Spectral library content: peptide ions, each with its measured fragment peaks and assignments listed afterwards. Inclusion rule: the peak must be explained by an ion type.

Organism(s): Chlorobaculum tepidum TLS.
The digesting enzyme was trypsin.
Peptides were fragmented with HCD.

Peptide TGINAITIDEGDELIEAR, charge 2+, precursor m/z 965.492
1658.821 <0.04> y15, 1544.781 <0.12> y14, 1473.743 <0.33> y13, 1360.658 <1.00> y12, 1342.644 <0.04> y12-18, 1259.611 <0.28> y11, 1146.526 <0.41> y10, 1031.500 <0.38> y9, 1013.492 <0.06> y9-18, 902.456 <0.21> y8,
730.409 <0.27> y6, 712.396 <0.03> y6-18, 653.363 <0.05> b7-18, 601.366 <0.08> y5, 570.324 <0.03> b6, 552.312 <0.03> b6-18, 542.330 <0.03> a6, 488.282 <0.05> y4, 457.240 <0.25> b5, 440.214 <0.14> b5-17,
439.229 <0.10> b5-18, 429.245 <0.05> a5, 400.220 <0.03> int(NAIT), 386.204 <0.08> b4, 375.199 <0.10> y3, 369.176 <0.03> b4-17, 368.193 <0.03> b4-18, 356.193 <0.06> int(GINA), 299.171 <0.13> int(INA), 285.155 <0.03> int(GIN),
272.160 <0.07> b3, 254.150 <0.06> b3-18, 246.156 <0.22> y2, 244.165 <0.02> a3, 228.134 <0.05> int(IN), 215.139 <0.05> int(IT), 186.087 <0.09> int(NA)
How sure: secure, 99%

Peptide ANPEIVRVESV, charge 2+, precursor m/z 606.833
1027.579 <1.00> y9, 1008.549 <0.07> b9, 980.552 <0.02> a9, 930.526 <0.70> y8, 912.518 <0.08> y8-18, 801.483 <0.99> y7, 783.472 <0.03> y7-18, 780.436 <0.05> b7, 688.399 <0.59> y6, 670.390 <0.03> y6-18,
595.358 <0.03> int(PEIVR), 589.331 <0.20> y5, 572.302 <0.03> y5-17, 514.293 <0.78> y9(2+), 505.288 <0.11> y9-18(2+), 439.255 <0.03> int(PEIV), 412.183 <0.03> b4, 395.157 <0.08> b4-17, 340.187 <0.15> int(PEI), 316.150 <0.03> y3-18,
266.114 <0.04> b3-17, 243.135 <0.03> int(EI), 227.103 <0.51> int(PE), 213.160 <0.05> int(IV), 205.118 <0.20> y2, 199.108 <0.35> int(PE-28), 186.087 <0.25> b2
How sure: secure, 99%

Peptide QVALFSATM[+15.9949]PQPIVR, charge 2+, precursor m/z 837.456
1446.783 <0.16> y13, 1382.777 <0.51> y13-64, 1375.738 <0.13> y12, 1311.742 <0.33> y12-64, 1262.655 <0.29> y11, 1198.658 <1.00> y11-64, 1115.587 <0.39> y10, 1051.590 <0.98> y10-64, 1028.556 <0.08> y9, 964.560 <0.34> y9-64,
957.523 <0.17> y8, 893.520 <0.39> y8-64, 792.477 <0.16> y7-64, 709.436 <0.80> y6, 541.313 <0.07> b5-18, 484.324 <0.22> y4, 467.297 <0.16> y4-17, 412.254 <0.12> b4, 395.229 <0.16> b4-17, 394.246 <0.14> b4-18,
299.172 <0.53> b3, 282.145 <0.22> b3-17, 281.161 <0.36> b3-18, 228.134 <0.35> b2, 211.144 <0.06> int(PI), 210.124 <0.13> b2-18, 200.139 <0.52> a2, 185.128 <0.10> int(AL), 183.148 <0.06> int(PI-28)
How sure: secure, 99%